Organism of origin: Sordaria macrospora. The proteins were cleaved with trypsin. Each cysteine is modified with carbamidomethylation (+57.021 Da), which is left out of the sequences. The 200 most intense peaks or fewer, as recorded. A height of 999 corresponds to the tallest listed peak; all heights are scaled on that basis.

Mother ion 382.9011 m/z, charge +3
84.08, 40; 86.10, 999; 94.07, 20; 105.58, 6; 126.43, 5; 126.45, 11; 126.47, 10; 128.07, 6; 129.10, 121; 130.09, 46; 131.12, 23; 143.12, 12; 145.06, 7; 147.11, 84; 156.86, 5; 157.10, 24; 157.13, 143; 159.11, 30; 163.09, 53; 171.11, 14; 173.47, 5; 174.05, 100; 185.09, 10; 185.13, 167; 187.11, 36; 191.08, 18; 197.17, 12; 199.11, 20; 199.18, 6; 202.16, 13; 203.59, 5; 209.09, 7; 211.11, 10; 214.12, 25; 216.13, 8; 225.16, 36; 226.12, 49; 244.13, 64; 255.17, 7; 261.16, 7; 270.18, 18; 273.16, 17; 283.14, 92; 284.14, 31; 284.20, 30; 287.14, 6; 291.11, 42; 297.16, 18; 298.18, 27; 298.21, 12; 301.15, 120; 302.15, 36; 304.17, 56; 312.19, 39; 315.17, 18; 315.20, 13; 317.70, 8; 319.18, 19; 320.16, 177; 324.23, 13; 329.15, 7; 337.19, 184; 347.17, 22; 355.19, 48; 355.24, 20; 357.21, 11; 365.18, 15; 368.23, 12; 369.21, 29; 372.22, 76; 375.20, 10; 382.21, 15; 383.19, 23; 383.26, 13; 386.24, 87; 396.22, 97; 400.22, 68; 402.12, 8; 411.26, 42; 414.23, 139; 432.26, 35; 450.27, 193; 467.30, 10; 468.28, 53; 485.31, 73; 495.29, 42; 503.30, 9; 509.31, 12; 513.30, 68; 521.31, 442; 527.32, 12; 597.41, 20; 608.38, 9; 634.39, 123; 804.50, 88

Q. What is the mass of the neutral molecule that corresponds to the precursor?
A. 1145.681 Da, which is the difference m/z − 1.00728 multiplied by 3.

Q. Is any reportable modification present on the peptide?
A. Yes, it has oxidation to kynurenine on W10.

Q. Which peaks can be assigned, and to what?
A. 147.11 -> y1 +K | 337.19 -> y2 +W[Trp->Kynurenin] | 450.27 -> y3 +L | 521.31 -> y4 +A | 261.16 -> y4^2+ | 634.39 -> y5 +L | 317.70 -> y5^2+ | 804.50 -> y7 +GL | 187.11 -> b2 +VS | 244.13 -> b3 +G | 400.22 -> b5 +VG | 513.30 -> b6 +L | 129.10 -> y1-H2O | 130.09 -> y1-NH3 | 319.18 -> y2-H2O | 320.16 -> y2-NH3 | 432.26 -> y3-H2O | 503.30 -> y4-H2O | 226.12 -> b3-H2O | 495.29 -> b6-H2O | 608.38 -> b7-H2O | 159.11 -> a2 | 216.13 -> a3 | 372.22 -> a5 | 485.31 -> a6 | 143.12 -> internal GL-CO | 145.06 -> internal SG | 157.10 -> internal GV | 157.13 -> internal LA-CO | 171.11 -> internal GL | 185.13 -> internal LA | 214.12 -> internal GVG | 270.18 -> internal VGL | 284.20 -> internal GLL | 298.21 -> internal LLA | 301.15 -> internal SGVG | 304.17 -> internal LW[Trp->Kynurenin] | 355.24 -> internal GLLA | 375.20 -> internal ALW[Trp->Kynurenin] | 84.08 -> imm. K-NH3 | 86.10 -> imm. L/I

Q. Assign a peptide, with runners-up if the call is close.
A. {"VSGVGLLALW[Trp->Kynurenin]K": "very likely"}